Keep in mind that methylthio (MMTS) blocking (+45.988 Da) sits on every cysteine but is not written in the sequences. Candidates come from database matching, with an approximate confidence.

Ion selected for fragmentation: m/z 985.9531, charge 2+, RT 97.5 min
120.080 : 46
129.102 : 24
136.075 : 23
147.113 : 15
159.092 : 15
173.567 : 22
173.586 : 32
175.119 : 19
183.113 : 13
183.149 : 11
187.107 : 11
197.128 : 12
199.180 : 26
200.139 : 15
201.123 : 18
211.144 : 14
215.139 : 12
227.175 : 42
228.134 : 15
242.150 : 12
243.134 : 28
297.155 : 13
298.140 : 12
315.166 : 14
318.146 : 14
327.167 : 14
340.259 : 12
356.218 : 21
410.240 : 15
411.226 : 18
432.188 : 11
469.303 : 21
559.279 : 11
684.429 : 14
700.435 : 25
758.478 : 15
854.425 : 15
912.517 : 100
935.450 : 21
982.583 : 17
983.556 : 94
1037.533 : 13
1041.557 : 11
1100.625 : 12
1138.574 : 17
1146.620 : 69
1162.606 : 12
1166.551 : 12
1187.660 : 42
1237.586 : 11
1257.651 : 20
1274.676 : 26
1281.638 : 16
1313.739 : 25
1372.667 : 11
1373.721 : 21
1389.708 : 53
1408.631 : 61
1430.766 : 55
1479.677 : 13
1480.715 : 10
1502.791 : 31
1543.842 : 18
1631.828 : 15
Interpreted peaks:
| m/z | ion |
|---|---|
| 147.113 | y1 +K |
| 935.450 | y8 |
| 1408.631 | y12 |
| 1479.677 | y13 +A |
| 187.107 | b2 +SV |
| 129.102 | y1-H2O |
| 327.167 | b4-H2O |
| 120.080 | Imm-F |
| 159.092 | Imm-W |
Plausible peptides:
  SVSAFAPICNPVLCSWGK, 0.90
Chemical formula: C87H135N21O23S4 | Precursor error: -0.3 ppm | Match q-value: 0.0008 | Source protein: S-formylglutathione hydrolase (Esd, Q9R0P3) | Protein's organism: Mus musculus | Precursor neutral mass: 1969.892 Da | Stretches of unproven order: S1-V2, S3-F5, P7-N10, P11-G17
Likely co-fragmented peptide: LLLELDQYAPDVAELIR [z=2] - y1 175.119, b2 227.175, b3 340.259, b4 469.303, y6 700.435, y8 912.517, y9 983.556, y10 1146.620, y11 1274.676, y12 1389.708, y13 1502.791, y14 1631.828

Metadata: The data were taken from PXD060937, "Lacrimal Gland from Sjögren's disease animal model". The sample was taken from Mus musculus. Lacrimal glands lysed in 8 M urea buffer, sonicated; 200 µg protein digested with trypsin/Lys-C on S-Trap; nanoLC (C18, 120 min gradient) on Orbitrap Fusion, DDA top-20 HCD, label-free quantitation. Conditions of this sample: material: lacrimal gland; strain: BALB/c; health: healthy control; time: 38 weeks of age; extract: urea lysate, S-Trap tryptic digest. The protease here was trypsin. Peptides were fragmented with HCD and the spectra were recorded on Orbitrap Fusion ETD.